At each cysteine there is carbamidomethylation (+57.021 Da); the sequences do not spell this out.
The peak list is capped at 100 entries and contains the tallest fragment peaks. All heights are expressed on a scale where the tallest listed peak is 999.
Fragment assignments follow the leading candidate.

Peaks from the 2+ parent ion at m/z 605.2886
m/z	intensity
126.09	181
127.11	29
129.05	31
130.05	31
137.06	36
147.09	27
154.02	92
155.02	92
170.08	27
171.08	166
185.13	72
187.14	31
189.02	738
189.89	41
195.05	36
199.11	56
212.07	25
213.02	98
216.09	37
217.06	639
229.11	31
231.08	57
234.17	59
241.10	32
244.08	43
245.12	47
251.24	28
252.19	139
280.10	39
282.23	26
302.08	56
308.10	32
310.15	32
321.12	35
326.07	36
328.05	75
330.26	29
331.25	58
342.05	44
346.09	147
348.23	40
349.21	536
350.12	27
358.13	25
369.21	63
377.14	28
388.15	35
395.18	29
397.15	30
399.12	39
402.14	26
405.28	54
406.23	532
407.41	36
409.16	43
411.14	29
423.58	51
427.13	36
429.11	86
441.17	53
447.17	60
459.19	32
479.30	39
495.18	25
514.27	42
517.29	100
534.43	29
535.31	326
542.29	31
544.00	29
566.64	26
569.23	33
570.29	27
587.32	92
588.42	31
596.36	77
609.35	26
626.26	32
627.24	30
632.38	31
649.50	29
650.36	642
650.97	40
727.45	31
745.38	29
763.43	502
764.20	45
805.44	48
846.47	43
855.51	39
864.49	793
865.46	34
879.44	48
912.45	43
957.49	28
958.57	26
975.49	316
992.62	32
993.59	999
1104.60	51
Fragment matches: 189.02 (a2); 199.11 (b2-H2O); 217.06 (b2); 234.17 (y2-H2O); 252.19 (y2); 328.05 (b3-H2O); 331.25 (y3-H2O); 346.09 (b3); 349.21 (y3); 350.12 (y3 13C); 406.23 (y4); 407.41 (y4 13C); 429.11 (b4-H2O); 447.17 (b4); 517.29 (y5-H2O); 535.31 (y5); 542.29 (b5-H2O); 632.38 (y6-H2O); 650.36 (y6); 745.38 (y7-H2O); 763.43 (y7); 846.47 (y8-H2O); 864.49 (y8); 865.46 (y8 13C); 993.59 (y9); 1104.60 (y10-H2O)
Best candidate: SEETLDEGPPK[Label:13C(6)15N(2)]
Chance of being right: 0.99
Modified residues: a heavy SILAC label on K11
Formula: C44[13C]6H80N10[15N]2O22
Calculated mass: 1208.5652 Da
Precursor error: -2.1 ppm
Protein match: Peptidyl-prolyl cis-trans isomerase FKBP3 (FKBP3, Q00688)
Protein positions: 100-110
Organism: Homo sapiens

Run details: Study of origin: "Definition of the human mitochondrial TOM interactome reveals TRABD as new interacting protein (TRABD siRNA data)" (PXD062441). Sample origin: Homo sapiens. Sample details: strain: HEK293 Flp-In T-REx; material: whole cell lysate; medium: SILAC DMEM high glucose with 10% dialyzed FBS; time: 72 h after siRNA transfection; silac mix: TRABD siRNA versus non-targeting siRNA. The protein sample was treated with trypsin for digestion. The instrument was Orbitrap Ascend, and the fragmentation method was HCD. Fragment m/z values are accurate only to about 0.5.